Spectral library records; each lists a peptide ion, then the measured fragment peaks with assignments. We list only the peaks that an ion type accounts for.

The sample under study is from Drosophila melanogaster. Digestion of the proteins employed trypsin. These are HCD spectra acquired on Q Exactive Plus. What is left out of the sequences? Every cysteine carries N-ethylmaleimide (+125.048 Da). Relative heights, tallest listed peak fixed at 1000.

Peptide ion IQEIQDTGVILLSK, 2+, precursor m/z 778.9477
129.103 / 201 = y(1)-H2O; 130.086 / 107 = y(1)-NH3; 147.113 / 186 = y(1); 201.124 / 64 = LS internal; 214.155 / 48 = a(2); 225.123 / 239 = b(2)-NH3; 234.145 / 252 = y(2); 242.150 / 1000 = b(2)
258.109 / 101 = QE internal; 347.229 / 161 = y(3); 353.182 / 73 = b(3)-H2O; 354.165 / 122 = b(3)-NH3; 371.193 / 915 = b(3); 456.282 / 64 = a(4); 460.313 / 197 = y(4); 484.280 / 114 = b(4)
573.398 / 196 = y(5); 713.400 / 168 = y(13)-H2O++; 729.489 / 164 = y(7); 830.536 / 189 = y(8); 945.564 / 403 = y(9); 1055.616 / 46 = y(10)-H2O; 1056.596 / 215 = y(10)-NH3; 1073.619 / 577 = y(10)
1097.584 / 65 = b(10); 1186.704 / 330 = y(11); 1297.741 / 60 = y(12)-H2O; 1298.741 / 63 = y(12)-H2O isotope; 1315.748 / 680 = y(12)
Reliability: 99%

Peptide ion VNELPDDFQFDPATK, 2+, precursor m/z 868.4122
129.102 / 38 = y(1)-H2O; 130.086 / 20 = y(1)-NH3; 141.102 / 23 = PA-CO internal; 147.113 / 41 = y(1); 169.097 / 40 = PA internal; 186.124 / 22 = a(2); 197.092 / 68 = b(2)-NH3; 214.119 / 397 = b(2)
226.083 / 29 = NE-H2O internal; 244.093 / 141 = NE internal; 248.161 / 50 = y(2); 315.166 / 36 = a(3); 319.198 / 21 = y(3); 326.134 / 90 = b(3)-NH3; 328.114 / 36 = PDD internal; 339.167 / 46 = NEL-H2O internal
343.161 / 830 = b(3); 357.177 / 127 = NEL internal; 385.173 / 22 = DPAT internal; 416.251 / 392 = y(4); 428.251 / 61 = a(4); 439.218 / 103 = b(4)-NH3; 456.245 / 136 = b(4); 475.184 / 32 = PDDF internal
531.279 / 71 = y(5); 603.242 / 34 = PDDFQ internal; 640.793 / 167 = y(11)++; 678.346 / 66 = y(6); 697.337 / 50 = y(12)++; 806.405 / 36 = y(7); 953.472 / 74 = y(8); 1068.504 / 42 = y(9)
1183.529 / 63 = y(10); 1262.574 / 51 = y(11)-H2O; 1280.580 / 1000 = y(11); 1393.665 / 62 = y(12); 1522.713 / 47 = y(13)
Reliability: 99%

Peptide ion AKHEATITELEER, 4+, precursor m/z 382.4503
110.072 / 176 = H immonium; 158.093 / 99 = y(1)-NH3; 175.119 / 467 = y(1); 208.101 / 81 = y(3)-H2O++; 273.648 / 69 = y(4)++; 286.152 / 89 = y(2)-H2O; 304.162 / 685 = y(2); 319.667 / 66 = b(6)++
376.208 / 79 = b(7)++; 415.194 / 332 = y(3)-H2O; 417.728 / 197 = b(8)-H2O++; 426.733 / 149 = b(8)++; 433.204 / 1000 = y(3); 482.249 / 114 = b(9)-H2O++; 491.254 / 103 = b(9)++; 546.289 / 356 = y(4)
620.315 / 86 = b(6)-H2O; 638.326 / 123 = b(6); 657.322 / 110 = y(5)-H2O
Reliability: 99%

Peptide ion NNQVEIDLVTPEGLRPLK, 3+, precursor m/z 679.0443
147.113 / 127 = y(1); 185.165 / 356 = LV-CO internal; 201.123 / 168 = VT internal; 212.067 / 209 = b(2)-NH3; 213.160 / 417 = LV internal; 229.093 / 245 = b(2); 229.118 / 183 = VE internal; 340.126 / 172 = b(3)-NH3
342.203 / 75 = VEI internal; 357.152 / 278 = b(3); 357.249 / 69 = y(3); 455.280 / 344 = y(8)++; 456.221 / 76 = b(4); 457.230 / 101 = VEID internal; 471.247 / 89 = EIDL internal; 505.804 / 230 = y(9)++
611.880 / 78 = y(11)++; 669.391 / 138 = y(12)++; 683.458 / 155 = y(6); 725.936 / 158 = y(13)++; 781.452 / 162 = y(14)-H2O++; 790.457 / 325 = y(14)++; 812.497 / 70 = y(7); 813.374 / 79 = b(7)
839.990 / 243 = y(15)++; 895.016 / 72 = y(16)-H2O++; 895.513 / 96 = y(16)-NH3++; 904.021 / 80 = y(16)++; 909.433 / 68 = b(8)-NH3; 909.552 / 1000 = y(8); 1010.599 / 521 = y(9); 1109.667 / 192 = y(10)
1222.753 / 67 = y(11); 1337.781 / 83 = y(12)
Reliability: 99%